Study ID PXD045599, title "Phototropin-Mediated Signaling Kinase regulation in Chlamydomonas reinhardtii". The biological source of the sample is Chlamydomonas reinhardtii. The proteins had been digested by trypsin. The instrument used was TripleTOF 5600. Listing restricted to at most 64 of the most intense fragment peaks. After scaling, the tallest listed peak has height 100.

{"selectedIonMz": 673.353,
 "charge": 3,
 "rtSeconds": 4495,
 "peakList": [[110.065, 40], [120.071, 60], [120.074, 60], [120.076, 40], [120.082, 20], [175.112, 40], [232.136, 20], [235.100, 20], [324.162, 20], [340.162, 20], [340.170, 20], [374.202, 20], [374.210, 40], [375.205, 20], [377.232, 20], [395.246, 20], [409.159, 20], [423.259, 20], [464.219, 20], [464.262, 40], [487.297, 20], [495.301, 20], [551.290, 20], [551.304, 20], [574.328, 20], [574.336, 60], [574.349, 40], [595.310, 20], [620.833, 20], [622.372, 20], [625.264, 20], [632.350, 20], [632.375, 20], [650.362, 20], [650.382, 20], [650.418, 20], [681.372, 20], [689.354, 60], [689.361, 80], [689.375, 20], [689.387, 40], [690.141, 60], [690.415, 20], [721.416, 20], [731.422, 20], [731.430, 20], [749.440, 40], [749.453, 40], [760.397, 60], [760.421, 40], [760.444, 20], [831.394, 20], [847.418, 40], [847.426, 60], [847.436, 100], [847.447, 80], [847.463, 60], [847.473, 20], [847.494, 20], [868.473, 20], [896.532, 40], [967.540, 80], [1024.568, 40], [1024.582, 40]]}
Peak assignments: 374.210 y3, 487.297 y4, 574.328 y5, 689.361 y6, 760.397 y7, 847.426 y8, 464.262 b5, 551.290 b6, 650.362 b7, 749.440 b8, 967.540 b10, 1024.568 b11, 632.350 b7-18, 731.422 b8-18, 620.833 b13-18^2+, 375.205 internal VFAG, 120.082 Imm-F
Peptide call: VGAVHSVVFAGFSADSLAQR (near certain, 99%)
Molecular formula: C90H140N26O27; Backbone bonds with an ion: 12 of 19; Protein match: Acetyl-coenzyme A synthetase (CHLRE_07g353450v5, A8JFR9); Residues: 166-185; Organism: Chlamydomonas reinhardtii; Neutral mass: 2017.037 Da; Residues the ladder does not order: V1-H5, F9-A10, A18-R20